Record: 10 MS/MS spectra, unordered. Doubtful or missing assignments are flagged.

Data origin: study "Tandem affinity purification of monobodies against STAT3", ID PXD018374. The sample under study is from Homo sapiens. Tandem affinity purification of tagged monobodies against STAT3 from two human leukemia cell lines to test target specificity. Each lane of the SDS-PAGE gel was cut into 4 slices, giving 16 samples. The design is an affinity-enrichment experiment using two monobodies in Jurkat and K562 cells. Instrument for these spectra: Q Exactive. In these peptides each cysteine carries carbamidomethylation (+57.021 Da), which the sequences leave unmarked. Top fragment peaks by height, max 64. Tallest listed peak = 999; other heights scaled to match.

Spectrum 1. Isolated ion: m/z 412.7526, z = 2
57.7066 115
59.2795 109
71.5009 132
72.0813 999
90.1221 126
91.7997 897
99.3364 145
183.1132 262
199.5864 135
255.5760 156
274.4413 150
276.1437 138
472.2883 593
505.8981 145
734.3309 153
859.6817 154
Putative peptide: not identified

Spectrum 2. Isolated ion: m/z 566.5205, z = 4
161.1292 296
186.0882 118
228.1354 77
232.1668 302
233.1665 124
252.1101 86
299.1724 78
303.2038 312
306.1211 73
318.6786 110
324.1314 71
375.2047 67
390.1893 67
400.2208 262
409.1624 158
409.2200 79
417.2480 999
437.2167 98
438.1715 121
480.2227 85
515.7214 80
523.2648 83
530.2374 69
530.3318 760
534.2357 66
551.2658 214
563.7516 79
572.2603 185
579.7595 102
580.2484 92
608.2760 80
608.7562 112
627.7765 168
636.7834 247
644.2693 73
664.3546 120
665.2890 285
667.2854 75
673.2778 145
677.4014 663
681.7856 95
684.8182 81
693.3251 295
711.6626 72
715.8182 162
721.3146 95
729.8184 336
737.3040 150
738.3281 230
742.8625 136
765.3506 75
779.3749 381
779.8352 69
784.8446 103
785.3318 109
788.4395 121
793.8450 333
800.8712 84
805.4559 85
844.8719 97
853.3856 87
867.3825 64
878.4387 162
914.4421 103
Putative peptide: unassigned

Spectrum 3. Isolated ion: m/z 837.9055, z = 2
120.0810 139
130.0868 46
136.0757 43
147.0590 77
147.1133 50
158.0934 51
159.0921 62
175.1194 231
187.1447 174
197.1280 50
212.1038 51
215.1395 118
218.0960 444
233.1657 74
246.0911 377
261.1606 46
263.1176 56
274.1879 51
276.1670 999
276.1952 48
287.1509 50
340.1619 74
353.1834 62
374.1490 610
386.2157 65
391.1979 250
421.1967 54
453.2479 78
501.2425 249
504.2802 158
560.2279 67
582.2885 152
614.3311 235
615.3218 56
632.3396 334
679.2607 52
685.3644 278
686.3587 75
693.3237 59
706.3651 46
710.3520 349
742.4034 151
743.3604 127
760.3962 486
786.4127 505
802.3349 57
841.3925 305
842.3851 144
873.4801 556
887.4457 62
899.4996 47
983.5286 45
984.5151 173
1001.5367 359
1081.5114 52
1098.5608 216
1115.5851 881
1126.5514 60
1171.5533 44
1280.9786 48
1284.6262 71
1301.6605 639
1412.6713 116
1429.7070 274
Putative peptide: (ac)-MAQWNQLQQLDTR with an M+1 precursor (75%); alternatively (ac)-MAQ(deam)WNQLQQLDTR (20%)
A deamidated peptide is hard to tell from a heavier isotope of the unmodified one.
Species: Homo sapiens
Identified fragments (top candidate):
- y1-NH3, 158.0934
- imm W, 159.0921
- y1, 175.1194
- y2, 276.1670
- y3, 391.1979
- y4, 504.2802
- y5-H2O, 614.3311
- y5, 632.3396
- y11-H2O 2+, 706.3651
- y6-NH3, 743.3604
- y6, 760.3962
- y7, 873.4801
- y8-H2O, 983.5286
- y8-NH3, 984.5151
- y8, 1001.5367
- y9-NH3, 1098.5608
- y9, 1115.5851
- y10-NH3, 1284.6262
- y10, 1301.6605
- y11, 1429.7070

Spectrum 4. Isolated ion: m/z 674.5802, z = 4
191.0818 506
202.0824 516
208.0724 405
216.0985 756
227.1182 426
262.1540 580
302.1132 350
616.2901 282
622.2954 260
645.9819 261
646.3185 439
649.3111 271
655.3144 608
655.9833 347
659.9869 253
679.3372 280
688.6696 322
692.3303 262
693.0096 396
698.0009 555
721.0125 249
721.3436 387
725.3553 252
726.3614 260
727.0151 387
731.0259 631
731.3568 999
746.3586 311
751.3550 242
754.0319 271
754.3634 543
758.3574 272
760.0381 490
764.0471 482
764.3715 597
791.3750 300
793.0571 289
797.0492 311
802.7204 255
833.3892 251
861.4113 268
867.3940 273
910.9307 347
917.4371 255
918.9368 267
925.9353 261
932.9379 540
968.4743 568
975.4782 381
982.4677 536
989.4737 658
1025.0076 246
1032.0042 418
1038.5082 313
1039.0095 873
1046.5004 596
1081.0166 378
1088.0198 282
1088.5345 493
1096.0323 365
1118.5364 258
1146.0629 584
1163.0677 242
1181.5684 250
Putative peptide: unassigned

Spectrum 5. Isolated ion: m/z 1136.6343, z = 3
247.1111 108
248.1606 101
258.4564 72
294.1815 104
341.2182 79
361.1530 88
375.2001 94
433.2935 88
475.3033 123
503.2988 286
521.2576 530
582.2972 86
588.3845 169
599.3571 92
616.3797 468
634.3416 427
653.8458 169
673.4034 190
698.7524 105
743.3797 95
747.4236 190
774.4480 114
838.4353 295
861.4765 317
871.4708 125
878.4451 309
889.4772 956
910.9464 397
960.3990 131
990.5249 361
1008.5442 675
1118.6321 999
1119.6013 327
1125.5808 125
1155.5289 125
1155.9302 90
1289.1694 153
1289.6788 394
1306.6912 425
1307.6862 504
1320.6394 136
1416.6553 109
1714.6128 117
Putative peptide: not identified

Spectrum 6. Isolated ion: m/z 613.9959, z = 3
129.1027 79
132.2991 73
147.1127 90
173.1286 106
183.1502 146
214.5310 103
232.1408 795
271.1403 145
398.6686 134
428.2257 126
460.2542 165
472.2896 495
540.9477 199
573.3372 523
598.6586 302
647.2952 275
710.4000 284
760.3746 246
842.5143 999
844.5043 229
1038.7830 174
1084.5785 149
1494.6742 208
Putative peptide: no confident match

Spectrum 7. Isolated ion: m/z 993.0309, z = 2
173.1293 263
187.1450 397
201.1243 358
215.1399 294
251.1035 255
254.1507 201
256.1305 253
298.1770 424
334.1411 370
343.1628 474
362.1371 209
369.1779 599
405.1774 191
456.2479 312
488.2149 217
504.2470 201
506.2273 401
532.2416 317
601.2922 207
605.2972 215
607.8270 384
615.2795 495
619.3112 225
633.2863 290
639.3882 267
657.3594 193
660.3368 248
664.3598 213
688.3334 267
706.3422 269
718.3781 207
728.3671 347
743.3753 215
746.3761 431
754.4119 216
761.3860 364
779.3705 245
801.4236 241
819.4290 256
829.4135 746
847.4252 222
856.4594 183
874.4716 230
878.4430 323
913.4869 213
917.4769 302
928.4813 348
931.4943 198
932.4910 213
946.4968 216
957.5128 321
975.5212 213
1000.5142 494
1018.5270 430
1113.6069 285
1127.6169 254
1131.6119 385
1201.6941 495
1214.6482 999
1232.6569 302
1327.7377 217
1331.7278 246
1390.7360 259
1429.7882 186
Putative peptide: no reliable match

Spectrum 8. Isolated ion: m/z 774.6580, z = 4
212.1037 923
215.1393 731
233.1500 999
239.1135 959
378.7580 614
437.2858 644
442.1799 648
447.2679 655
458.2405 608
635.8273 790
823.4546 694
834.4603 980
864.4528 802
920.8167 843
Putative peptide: unidentified

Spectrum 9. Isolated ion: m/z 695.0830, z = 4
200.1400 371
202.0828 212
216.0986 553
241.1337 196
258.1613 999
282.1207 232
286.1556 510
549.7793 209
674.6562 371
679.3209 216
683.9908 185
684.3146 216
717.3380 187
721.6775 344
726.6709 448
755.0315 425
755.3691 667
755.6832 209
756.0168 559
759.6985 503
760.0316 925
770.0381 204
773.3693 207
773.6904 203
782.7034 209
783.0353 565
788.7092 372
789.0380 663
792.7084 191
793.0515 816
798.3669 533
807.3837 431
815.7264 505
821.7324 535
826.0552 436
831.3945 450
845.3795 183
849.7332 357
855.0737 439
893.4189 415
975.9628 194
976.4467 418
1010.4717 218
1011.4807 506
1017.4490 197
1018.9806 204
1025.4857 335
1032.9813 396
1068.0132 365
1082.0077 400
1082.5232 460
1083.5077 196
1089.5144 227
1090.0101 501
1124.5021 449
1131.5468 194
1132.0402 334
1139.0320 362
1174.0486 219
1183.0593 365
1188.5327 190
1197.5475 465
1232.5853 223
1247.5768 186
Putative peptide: unknown

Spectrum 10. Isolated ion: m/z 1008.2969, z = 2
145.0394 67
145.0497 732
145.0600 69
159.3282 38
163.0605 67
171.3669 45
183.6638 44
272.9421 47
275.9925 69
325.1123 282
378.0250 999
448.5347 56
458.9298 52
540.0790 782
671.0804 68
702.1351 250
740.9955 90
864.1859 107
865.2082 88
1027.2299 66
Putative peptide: unknown